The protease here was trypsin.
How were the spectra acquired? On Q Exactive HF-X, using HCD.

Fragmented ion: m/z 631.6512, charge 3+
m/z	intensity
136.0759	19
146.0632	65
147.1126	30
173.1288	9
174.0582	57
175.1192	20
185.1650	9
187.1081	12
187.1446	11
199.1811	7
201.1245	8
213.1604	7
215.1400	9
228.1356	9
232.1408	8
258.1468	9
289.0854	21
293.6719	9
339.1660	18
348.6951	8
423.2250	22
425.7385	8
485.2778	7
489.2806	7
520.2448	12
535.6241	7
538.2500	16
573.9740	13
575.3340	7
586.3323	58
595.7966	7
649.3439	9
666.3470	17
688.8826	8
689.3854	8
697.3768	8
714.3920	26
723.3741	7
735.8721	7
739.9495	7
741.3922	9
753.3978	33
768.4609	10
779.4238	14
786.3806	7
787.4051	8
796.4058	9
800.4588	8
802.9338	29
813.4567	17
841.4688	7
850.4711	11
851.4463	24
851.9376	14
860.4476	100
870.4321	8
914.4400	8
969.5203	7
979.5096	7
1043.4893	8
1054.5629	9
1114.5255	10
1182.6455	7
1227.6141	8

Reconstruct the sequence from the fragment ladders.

The neutral mass calculated from the precursor m/z 631.6512 and charge 3+ is 1891.932 Da.

Series: y; read from: C-terminus; start: water plus a proton (19.018):
y1 147.1126: +128.0948 = K
y3 423.2250: +276.1124 = a mass that would fit E + F
y4 538.2500: +115.0250 = D
y5 666.3470: +128.0970 = K
y6 779.4238: +113.0768 = L/I
y7 850.4711: +71.0473 = A
y8 979.5096: +129.0385 = E
Remainder from the last y ion to MH+: 913.43 = a gap of unknown composition

From a start of one proton (1.007), the b ions read from the N-terminal end:
b1 174.0582: +173.0509 = M with the terminal +42.01
b2 289.0854: +115.0272 = D
b ion 786.3806: +497.2952 = a gap of unknown composition
b ion 914.4400: +128.0594 = Q
b ion 1043.4893: +129.0493 = E
b ion 1114.5255: +71.0362 = A
b ion 1227.6141: +113.0886 = L/I

From these steps alone: [Acetyl]-MD(497.2952 Da)QEALKD(276.1124 Da)K. Read L as L or I.

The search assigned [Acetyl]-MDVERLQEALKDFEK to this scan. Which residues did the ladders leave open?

497.2952 = VERL (calculated 497.296)
276.1124 = FE (calculated 276.111)
Its calculated mass is 1891.935 Da, and the precursor gives 1891.932.

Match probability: 99%
Annotation: a1 = 146.0632, y1 = 147.1126, b1 = 174.0582, y2-H2O = 258.1468, b2 = 289.0854, y3 = 423.2250, y7^2 = 425.7385, y4-H2O = 520.2448, y13^3 = 535.6241, y4 = 538.2500, y5 = 666.3470, y11^2 = 688.8826, y11^2 iso1 = 689.3854, b12^2 = 735.8721, y12^2 = 753.3978, y6 = 779.4238, b6 = 786.3806, y13^2 = 802.9338, y7 = 850.4711, y14-H2O^2 = 851.4463, y14-NH3^2 = 851.9376, y14^2 = 860.4476, b7 = 914.4400, y8 = 979.5096, b8 = 1043.4893, b9 = 1114.5255, b10 = 1227.6141